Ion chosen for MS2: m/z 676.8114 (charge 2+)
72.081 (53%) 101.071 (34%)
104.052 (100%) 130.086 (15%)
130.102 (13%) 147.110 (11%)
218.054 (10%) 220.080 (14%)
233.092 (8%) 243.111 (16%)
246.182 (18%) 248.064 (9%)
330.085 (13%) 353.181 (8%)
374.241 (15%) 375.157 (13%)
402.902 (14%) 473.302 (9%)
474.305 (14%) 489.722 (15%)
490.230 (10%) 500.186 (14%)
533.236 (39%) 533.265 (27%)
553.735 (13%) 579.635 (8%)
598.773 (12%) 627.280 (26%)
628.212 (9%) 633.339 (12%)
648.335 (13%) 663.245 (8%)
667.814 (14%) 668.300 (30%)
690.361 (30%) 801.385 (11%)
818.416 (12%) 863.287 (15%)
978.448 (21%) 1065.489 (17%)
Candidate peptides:
1. VGMSC(+57.02)QGC(+57.02)VGAVK (near certain, 99%)
Chemical formula: C53H93N17O18S3
Theoretical neutral mass: 1351.6047 Da
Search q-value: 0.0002
Source protein: Copper transport protein ATOX1 (L484_018316, W9QGD7)
Position in protein: 9-21
Measured neutral mass: 1351.608 Da
Residues the ladder does not order: G10-A11
Peaks accounted for:
V immonium	72.08
Q immonium	101.07
M immonium	104.05
y1-NH3+	130.09
y1+	147.11
y2+	246.18
y4+	374.24
y5+	473.30
y9++	489.72
y10++	533.24
y11++	598.77
y12++	627.28
y6+	633.34
precursor-H2O++	667.81
precursor-NH3++	668.30
y7+	690.36
y8-NH3+	801.39
y8+	818.42
b8-NH3+	863.29
y9+	978.45
y10+	1065.49

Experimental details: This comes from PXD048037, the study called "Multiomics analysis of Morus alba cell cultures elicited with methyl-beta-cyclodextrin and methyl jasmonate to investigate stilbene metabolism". Biological source: Morus alba. Sample details: material: suspension culture cells; extract: total protein, phenol extraction, tryptic digest; time: 72 h. Protease: trypsin. Mass spectrometer: 6550 iFunnel Q-TOF LC/MS. Fragmentation method: CID.